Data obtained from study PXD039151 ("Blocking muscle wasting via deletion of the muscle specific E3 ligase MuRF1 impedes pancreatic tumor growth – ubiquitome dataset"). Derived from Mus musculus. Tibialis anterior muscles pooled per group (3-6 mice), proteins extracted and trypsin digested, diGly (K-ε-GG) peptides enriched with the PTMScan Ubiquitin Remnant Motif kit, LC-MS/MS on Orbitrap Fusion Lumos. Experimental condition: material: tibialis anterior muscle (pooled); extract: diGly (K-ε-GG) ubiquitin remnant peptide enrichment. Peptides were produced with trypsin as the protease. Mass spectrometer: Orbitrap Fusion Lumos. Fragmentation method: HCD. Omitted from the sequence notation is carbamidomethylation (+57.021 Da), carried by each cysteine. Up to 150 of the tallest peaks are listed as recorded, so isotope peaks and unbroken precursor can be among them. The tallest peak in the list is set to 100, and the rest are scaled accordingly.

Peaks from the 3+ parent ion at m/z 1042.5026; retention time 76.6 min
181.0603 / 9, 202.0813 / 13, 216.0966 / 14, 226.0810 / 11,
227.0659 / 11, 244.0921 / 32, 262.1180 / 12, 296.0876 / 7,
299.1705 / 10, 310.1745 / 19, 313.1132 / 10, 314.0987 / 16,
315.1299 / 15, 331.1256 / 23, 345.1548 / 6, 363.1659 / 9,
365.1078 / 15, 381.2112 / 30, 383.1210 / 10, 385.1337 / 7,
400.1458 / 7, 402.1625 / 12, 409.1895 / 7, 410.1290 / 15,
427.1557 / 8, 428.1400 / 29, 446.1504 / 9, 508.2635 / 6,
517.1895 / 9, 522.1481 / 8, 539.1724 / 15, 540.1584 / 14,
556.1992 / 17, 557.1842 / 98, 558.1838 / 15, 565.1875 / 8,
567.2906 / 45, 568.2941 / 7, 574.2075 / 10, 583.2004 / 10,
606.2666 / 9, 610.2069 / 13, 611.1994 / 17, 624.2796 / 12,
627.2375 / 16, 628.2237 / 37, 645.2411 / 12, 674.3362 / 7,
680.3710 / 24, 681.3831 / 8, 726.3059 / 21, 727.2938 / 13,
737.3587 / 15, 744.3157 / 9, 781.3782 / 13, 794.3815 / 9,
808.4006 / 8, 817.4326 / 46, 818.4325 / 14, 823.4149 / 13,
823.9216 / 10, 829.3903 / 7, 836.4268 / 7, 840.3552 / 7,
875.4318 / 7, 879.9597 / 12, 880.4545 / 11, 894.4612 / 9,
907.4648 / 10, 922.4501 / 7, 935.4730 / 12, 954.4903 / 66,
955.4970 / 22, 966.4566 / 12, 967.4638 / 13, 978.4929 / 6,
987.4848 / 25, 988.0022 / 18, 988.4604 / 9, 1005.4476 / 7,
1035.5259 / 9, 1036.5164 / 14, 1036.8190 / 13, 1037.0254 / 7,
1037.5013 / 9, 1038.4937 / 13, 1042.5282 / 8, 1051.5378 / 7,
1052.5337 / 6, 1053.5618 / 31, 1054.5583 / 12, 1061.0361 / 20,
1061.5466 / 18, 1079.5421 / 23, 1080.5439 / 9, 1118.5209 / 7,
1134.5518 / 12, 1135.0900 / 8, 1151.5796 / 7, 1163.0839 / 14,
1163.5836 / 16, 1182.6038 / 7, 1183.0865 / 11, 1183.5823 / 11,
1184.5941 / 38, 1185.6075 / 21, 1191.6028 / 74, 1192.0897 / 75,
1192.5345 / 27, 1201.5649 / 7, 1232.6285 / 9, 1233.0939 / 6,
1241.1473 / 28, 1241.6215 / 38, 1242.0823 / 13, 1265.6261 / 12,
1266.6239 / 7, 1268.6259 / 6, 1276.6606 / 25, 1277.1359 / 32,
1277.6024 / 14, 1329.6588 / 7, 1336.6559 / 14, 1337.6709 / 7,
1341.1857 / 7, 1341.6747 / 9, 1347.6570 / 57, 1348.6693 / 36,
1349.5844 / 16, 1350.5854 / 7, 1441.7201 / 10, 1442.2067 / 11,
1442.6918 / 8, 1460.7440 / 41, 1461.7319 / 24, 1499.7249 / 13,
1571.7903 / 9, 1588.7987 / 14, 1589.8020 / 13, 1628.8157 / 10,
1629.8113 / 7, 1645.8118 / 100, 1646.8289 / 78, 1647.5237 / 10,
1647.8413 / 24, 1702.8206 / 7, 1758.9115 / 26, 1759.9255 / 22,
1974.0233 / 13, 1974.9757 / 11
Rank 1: QDSNEAVGGFFSQIGQLYMVHHLWAYK
How sure: confident
Other contenders: n/a
PTMs: none | Monoisotopic mass: 3124.4865 Da | Precursor error: -0.2 ppm | Bonds covered: 23 of 26 | Precursor neutral mass: 3124.486 Da | Order not shown by the fragments: Q1-D2, S12-Q13, Y26-K27
Assigned peaks: 202.0813 internal-SN, 216.0966 a2, 226.0810 b2-H2O, 227.0659 b2-NH3, 244.0921 b2, 262.1180 internal-GGF, 299.1705 internal-QIG, 310.1745 y2, 313.1132 b3-H2O, 314.0987 b3-NH3, 315.1299 internal-NEA, 331.1256 b3, 345.1548 internal-FSQ-H2O, 363.1659 internal-FSQ, 381.2112 y3, 402.1625 internal-SNEA, 427.1557 b4-H2O, 428.1400 b4-NH3, 446.1504 internal-DSNE, 508.2635 internal-HLWA, 556.1992 b5-H2O, 557.1842 b5-NH3, 558.1838 b5-NH3+i, 567.2906 y4, 568.2941 y4+i, 574.2075 b5, 627.2375 b6-H2O, 628.2237 b6-NH3, 645.2411 b6, 674.3362 y10^2, 680.3710 y5, 726.3059 b7-H2O, 727.2938 b7-NH3, 744.3157 b7, 817.4326 y6, 818.4325 y6+i, 823.4149 y13^2, 823.9216 y13^2+i, 840.3552 b9-H2O, 879.9597 y14^2, 880.4545 y14^2+i, 935.4730 y15-NH3^2, 954.4903 y7, 955.4970 y7+i, 978.4929 y16-H2O^2, 1036.5164 y8-NH3, 1036.8190 precursor-NH3^3, 1053.5618 y8, 1054.5583 y8+i, 1061.0361 y17^2, 1061.5466 y17^2+i, 1134.5518 y18^2, 1163.0839 y19^2, 1163.5836 y19^2+i, 1182.6038 y20-H2O^2, 1183.0865 y20-NH3^2, 1183.5823 y20-NH3^2+i, 1184.5941 y9, 1185.6075 y9+i, 1191.6028 y20^2, 1232.6285 y21-NH3^2, 1276.6606 y22^2, 1341.1857 y23^2, 1347.6570 y10, 1348.6693 y10+i, 1349.5844 b13-H2O, 1350.5854 b13-H2O+i, 1441.7201 y25^2, 1460.7440 y11, 1571.7903 y12-NH3, 1588.7987 y12, 1589.8020 y12+i, 1628.8157 y13-NH3, 1629.8113 y13-NH3+i, 1645.8118 y13, 1646.8289 y13+i, 1647.8413 y13+2i, 1758.9115 y14, 1759.9255 y14+i, 1974.0233 y16